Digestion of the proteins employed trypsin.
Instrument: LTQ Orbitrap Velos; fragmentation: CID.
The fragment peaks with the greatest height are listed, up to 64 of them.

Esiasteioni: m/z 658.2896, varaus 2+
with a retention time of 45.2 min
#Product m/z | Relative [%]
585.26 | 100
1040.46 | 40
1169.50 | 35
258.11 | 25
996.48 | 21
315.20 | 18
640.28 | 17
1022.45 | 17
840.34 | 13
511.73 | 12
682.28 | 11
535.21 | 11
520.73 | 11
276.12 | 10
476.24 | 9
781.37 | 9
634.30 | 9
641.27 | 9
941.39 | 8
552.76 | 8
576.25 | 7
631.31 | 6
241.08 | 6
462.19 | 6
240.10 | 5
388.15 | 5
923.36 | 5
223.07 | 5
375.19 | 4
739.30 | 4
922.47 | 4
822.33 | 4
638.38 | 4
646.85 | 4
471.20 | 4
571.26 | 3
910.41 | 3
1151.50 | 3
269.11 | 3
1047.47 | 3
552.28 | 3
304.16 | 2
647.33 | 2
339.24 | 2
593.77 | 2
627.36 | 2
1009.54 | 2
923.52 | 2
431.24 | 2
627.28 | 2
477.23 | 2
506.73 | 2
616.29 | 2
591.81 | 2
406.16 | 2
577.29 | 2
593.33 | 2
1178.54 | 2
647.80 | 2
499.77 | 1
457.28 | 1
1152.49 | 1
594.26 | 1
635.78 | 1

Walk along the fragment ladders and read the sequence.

Given a precursor m/z of 658.2896 and a charge of 2+, the neutral mass equals 1314.565 Da.

y ions read from the C-terminal end; the starting point is water plus a proton (19.018):
y2 276.12: +257.10 = tentatively A + W, or E + Q, order unknown
y3 375.19: +99.07 = V
y4 476.24: +101.05 = T
y6 634.30: +158.06 = tentatively A + S, or G + T, order unknown
y7 781.37: +147.07 = F
y8 910.41: +129.04 = E
y9 1047.47: +137.06 = H
Going from the last y ion to the whole peptide (MH+): 268.10 = tentatively H + M, order unknown

b ladder, read from the N-terminal end, beginning with a proton (1.007):
b2 269.11: +268.10 = tentatively H + M, order unknown
b3 406.16: +137.05 = H
b4 535.21: +129.05 = E
b5 682.28: +147.07 = F
b6 739.30: +57.02 = G
b7 840.34: +101.04 = T
b8 941.39: +101.05 = T
b9 1040.46: +99.07 = V
b10 1169.50: +129.04 = E
Whole peptide (MH+, less water) minus the last b ion: 128.06 = Q

From these steps alone: [268.10 Da]HEFGTTVEQ.

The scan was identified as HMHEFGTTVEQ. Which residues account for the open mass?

HM accounts for the 268.10 gap (calc. 268.099).
Calculated mass 1314.566 Da; observed 1314.565 Da.

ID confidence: 0.99
Fragment assignments:
b(10)^2+ 585.26
b(9) 1040.46
b(10) 1169.50
y(2)-H2O 258.11
b(9)-H2O 1022.45
b(7) 840.34
b(9)-H2O^2+ 511.73
b(5) 682.28
b(4) 535.21
b(9)^2+ 520.73
y(2) 276.12
y(4) 476.24
y(7) 781.37
y(6) 634.30
b(8) 941.39
b(10)-H2O^2+ 576.25
b(8)-H2O^2+ 462.19
b(3)-H2O 388.15
y(3) 375.19
b(6) 739.30
b(7)-H2O 822.33
b(8)^2+ 471.20
y(8) 910.41
b(10)-H2O 1151.50
b(2) 269.11
y(9) 1047.47
y(6)-H2O 616.29
b(3) 406.16